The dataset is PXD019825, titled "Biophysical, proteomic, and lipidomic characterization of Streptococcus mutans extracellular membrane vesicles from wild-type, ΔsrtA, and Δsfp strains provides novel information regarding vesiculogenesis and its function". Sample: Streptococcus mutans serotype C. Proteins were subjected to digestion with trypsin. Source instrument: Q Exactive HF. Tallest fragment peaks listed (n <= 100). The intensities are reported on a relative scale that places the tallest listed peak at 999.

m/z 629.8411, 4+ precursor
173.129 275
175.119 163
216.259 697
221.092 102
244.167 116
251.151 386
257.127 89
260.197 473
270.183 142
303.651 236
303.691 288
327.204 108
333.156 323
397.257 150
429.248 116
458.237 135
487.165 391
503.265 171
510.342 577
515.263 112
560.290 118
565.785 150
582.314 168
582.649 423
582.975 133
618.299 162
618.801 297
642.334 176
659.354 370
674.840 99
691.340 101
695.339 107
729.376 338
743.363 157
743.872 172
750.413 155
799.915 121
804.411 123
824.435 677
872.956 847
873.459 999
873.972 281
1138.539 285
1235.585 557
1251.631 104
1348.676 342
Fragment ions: 260.20: y2+; 397.26: y3+; 510.34: y4+; 824.44: y15++; 872.96: y16++; 582.31: y16+++; 333.16: b3+; 503.27: b5+; 659.35: b7+; 642.33: b7-NH3+; 257.13: internal GQA; 270.18: internal AVV; 327.20: internal AVVG; 487.17: internal PGGC[Carbamidomethyl]D; 873.46: y16++ isotope
Matches: {"FGQAVVGLPGGC[Carbamidomethyl]DLGPRPIDLHLK": "90%"}
Theoretical neutral mass: 2515.3369 Da
Mass error: -0.7 ppm
Matched intensity: 45%
Backbone bonds with an ion: 8 of 23
Source protein: UDP-N-acetylglucosamine 1-carboxyvinyltransferase (murA, A0AAX1K2Q2)
Protein positions: 105-128
Order taken from the database: F1-Q3, A4-V5, V6-G7, G10-D20, L23-K24